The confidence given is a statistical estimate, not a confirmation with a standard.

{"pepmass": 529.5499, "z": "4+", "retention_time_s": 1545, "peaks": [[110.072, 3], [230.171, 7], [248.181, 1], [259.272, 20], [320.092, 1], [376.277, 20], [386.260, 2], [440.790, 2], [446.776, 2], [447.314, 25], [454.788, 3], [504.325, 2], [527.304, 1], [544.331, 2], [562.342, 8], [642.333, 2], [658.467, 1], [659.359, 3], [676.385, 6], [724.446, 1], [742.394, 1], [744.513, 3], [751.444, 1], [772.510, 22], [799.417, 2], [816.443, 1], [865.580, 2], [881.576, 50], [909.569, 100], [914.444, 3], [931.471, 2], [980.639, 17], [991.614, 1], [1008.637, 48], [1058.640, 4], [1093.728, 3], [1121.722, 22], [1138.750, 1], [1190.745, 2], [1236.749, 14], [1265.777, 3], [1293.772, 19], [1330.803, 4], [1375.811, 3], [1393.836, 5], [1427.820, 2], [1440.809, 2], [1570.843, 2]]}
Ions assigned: 376.28: y1 +K(+229.16), 447.31: y2 +A, 562.34: y3 +D, 676.39: y4 +N, 658.47: b2 +(+229.16)-K(+229.16)A, 772.51: b3 +N, 909.57: b4 +H, 1008.64: b5 +V, 1121.72: b6 +I, 544.33: y3-18, 659.36: y4-17, 816.44: y6-64, 446.78: b4-17^2, 991.61: b5-17, 744.51: a3, 881.58: a4, 980.64: a5, 1093.73: a6, 110.07: imm(H), 230.17: intact tag
Best hit: (+229.16)-K(+229.16)ANHVINGM(+15.99)NDAK(+229.16) 0.90
Precursor error: -8.0 ppm | Share of listed intensity explained: 76% | Bonds covered: 9 of 12 | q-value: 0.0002 | From protein: Small, acid-soluble spore protein O (sspO, P71031) | Neutral mass: 2114.170 Da

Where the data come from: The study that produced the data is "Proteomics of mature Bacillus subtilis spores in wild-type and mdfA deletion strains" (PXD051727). The analysed material came from Bacillus subtilis PY79. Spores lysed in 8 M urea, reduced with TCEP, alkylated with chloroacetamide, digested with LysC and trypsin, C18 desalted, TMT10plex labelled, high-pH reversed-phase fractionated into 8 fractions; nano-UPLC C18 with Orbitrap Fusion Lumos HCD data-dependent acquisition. Recorded for this sample: strain: PY79; material: mature spores; extract: high pH reversed-phase peptide fraction; fraction: 4. Proteolytic enzyme: trypsin.